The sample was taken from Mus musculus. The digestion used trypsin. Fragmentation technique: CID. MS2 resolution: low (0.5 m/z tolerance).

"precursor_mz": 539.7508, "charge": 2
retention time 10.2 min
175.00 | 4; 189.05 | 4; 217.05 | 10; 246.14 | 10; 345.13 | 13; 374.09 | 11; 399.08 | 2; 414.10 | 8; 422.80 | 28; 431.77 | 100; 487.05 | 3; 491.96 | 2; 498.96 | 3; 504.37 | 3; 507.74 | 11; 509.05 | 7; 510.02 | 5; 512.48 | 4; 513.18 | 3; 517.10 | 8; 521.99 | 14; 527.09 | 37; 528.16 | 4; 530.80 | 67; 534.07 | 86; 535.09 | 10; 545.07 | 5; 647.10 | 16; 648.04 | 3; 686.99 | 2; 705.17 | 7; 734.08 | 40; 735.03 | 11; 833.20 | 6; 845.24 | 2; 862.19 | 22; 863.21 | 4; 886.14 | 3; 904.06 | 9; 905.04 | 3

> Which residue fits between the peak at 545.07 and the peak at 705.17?
The separation is 160.10, consistent with cysteine (C) with carbamidomethylation at residue mass 160.03.

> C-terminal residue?
The residue is arginine (R).

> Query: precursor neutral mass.
1077.487 Da, obtained as 2 × (m/z − 1.00728).

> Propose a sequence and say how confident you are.
SEQSIC(cam)QAR - high

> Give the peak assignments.
431.77 (y7 2+ or b4) | 534.07 (y4) | 530.80 (parent-H2O 2+) | 734.08 (y6) | 527.09 (b5-H2O) | 422.80 (y7-H2O 2+) | 862.19 (y7) | 647.10 (y5) | 345.13 (b3) | 374.09 (y3) | 735.03 (y6 iso1) | 535.09 (y4 iso1) | 217.05 (b2) | 246.14 (y2) | 904.06 (b8) | 414.10 (b4-H2O) | 705.17 (b6) | 833.20 (b7) | 545.07 (b5) | 175.00 (y1) | 863.21 (y7 iso1) | 189.05 (a2) | 648.04 (y5 iso1) | 886.14 (b8-H2O) | 905.04 (b8 iso1) | 686.99 (b6-H2O) | 845.24 (y7-NH3)

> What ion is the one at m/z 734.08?
The m/z 734.08 peak is y6, meaning the last 6 residues (SICQAR), charge 1+.

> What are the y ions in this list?
y1, y2, y3, y4, y5, y6 and y7.

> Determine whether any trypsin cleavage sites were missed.
No, none.

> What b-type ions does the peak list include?
b2, b3, b5, b6, b7 and b8.